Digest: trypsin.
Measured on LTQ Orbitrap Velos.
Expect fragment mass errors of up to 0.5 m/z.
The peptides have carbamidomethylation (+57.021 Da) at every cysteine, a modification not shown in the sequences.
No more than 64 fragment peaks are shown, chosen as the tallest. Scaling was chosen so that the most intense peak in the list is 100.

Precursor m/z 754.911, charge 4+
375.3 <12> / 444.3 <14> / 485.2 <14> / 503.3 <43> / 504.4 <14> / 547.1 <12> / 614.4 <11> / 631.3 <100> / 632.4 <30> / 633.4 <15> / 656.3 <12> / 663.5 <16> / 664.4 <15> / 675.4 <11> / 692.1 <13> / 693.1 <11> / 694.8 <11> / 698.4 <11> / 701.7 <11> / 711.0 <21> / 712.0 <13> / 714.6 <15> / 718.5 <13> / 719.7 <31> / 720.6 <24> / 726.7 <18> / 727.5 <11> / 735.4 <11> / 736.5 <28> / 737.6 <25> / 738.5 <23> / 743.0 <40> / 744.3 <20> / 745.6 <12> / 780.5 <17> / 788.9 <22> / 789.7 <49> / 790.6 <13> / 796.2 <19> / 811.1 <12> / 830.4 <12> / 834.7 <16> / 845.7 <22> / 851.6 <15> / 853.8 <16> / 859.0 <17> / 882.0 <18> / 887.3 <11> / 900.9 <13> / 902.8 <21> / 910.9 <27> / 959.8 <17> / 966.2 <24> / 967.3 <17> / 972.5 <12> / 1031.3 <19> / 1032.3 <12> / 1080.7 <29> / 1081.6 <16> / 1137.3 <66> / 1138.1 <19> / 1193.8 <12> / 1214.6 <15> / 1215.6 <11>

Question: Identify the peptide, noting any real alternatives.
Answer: LVVTGENEQEDLLGVVHVIDLLQQSLR
Match confidence: almost certain, 99%
Also possible: n/a

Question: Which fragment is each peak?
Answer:
y3	375.3
y4	503.3
y4 13C	504.4
y5	631.3
y5 13C	632.4
y6	744.3
y14^2+	788.9
y15^2+	845.7
y17^2+	959.8
y8	972.5
b20^2+	1080.7
b21^2+	1137.3
b22^2+	1193.8
b11	1214.6
b11 13C	1215.6

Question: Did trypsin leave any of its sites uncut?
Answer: No.

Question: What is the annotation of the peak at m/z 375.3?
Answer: m/z 375.3 is due to y3, that is, the last 3 residues (SLR), charge 1+.

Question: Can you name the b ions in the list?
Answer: b11, b20, b21 and b22.

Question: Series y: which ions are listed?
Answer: y3, y4, y5, y6, y8, y14, y15 and y17.